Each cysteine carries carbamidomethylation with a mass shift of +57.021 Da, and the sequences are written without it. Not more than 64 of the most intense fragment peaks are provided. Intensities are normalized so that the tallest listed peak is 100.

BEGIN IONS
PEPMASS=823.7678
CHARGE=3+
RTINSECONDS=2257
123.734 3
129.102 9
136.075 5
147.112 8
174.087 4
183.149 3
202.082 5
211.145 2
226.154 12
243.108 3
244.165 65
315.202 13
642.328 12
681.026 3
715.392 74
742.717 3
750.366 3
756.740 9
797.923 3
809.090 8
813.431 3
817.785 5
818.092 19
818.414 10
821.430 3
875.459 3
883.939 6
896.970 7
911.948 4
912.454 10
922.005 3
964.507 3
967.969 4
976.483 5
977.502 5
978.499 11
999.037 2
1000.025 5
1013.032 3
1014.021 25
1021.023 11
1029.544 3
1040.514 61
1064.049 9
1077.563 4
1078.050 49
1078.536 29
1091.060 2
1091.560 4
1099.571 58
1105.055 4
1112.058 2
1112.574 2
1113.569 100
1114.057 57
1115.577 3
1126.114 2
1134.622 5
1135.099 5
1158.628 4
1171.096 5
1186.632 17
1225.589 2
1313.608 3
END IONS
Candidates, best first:
1. NSPLPYRPDSRPLTPTYAQAPK | 0.99
Mods: none
Elemental formula: C111H173N31O33
Theoretical neutral mass: 2468.2812 Da
Precursor mass error: +0.1 ppm
Cleavages seen: 12 of 21
Residues the ladder does not order: N1-S2, P3-L4, P5-R7, P8-D9, S10-R11, P12-T14, P15-T16
Peak identities:
mz,ion
147.112,y1
244.165,y2
315.202,y3
875.459,y8
1186.632,y11
715.392,y13²⁺
821.430,y15²⁺
1029.544,y18²⁺
1134.622,y20²⁺
756.740,y20³⁺
202.082,b2
1040.514,b9
642.328,b11²⁺
797.923,b14²⁺
896.970,b16²⁺
978.499,b17²⁺
1014.021,b18²⁺
1078.050,b19²⁺
1113.569,b20²⁺
129.102,y1-H2O
226.154,y2-H2O
1021.023,y18-NH3²⁺
1077.563,y19-NH3²⁺
1105.055,b20-NH3²⁺
174.087,a2
818.092,precursor-NH3³⁺
183.149,int. PL-CO
211.145,int. PL
136.075,immonium Y

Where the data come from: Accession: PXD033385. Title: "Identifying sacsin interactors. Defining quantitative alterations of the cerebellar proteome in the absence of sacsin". The study's record names Homo sapiens and Mus musculus. Protease: trypsin. Fragmented by HCD.